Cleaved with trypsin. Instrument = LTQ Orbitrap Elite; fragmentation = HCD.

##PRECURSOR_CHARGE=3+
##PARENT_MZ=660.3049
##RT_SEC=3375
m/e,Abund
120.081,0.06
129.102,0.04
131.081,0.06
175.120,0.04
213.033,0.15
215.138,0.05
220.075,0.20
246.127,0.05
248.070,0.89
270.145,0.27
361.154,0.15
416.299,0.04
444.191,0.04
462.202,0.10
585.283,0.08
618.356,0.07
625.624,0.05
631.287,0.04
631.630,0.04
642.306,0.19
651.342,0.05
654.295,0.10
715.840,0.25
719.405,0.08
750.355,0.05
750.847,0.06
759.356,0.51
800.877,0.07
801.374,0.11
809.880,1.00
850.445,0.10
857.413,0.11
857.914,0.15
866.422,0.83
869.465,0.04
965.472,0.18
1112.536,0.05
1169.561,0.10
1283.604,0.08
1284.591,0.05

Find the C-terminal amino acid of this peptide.
R, that is, arginine.

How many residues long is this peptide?
Length: 17 residues.

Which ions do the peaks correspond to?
{"175.120": "y1", "416.299": "y3", "618.356": "y5", "719.405": "y6", "850.445": "y7", "965.472": "y8", "1112.536": "y9", "1169.561": "y10", "585.283": "y10(2+)", "1283.604": "y11", "642.306": "y11(2+)", "715.840": "y12(2+)", "759.356": "y13(2+)", "809.880": "y14(2+)", "866.422": "y15(2+)", "248.070": "b2", "361.154": "b3", "462.202": "b4", "750.355": "y13-18(2+)", "750.847": "y13-17(2+)", "800.877": "y14-18(2+)", "801.374": "y14-17(2+)", "857.413": "y15-18(2+)", "857.914": "y15-17(2+)", "444.191": "b4-18", "220.075": "a2", "654.295": "prec-18(3+)", "215.138": "int. LT", "120.081": "imm. F"}

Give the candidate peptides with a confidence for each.
SC(cam)LTSFNGFDMTSDKLR, confident, 99%

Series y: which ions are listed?
y1, y3, y5, y6, y7, y8, y9, y10, y11, y12, y13, y14 and y15.

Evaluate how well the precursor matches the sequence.
From the calculated m/z, 660.3048, an error of +0.2 ppm follows.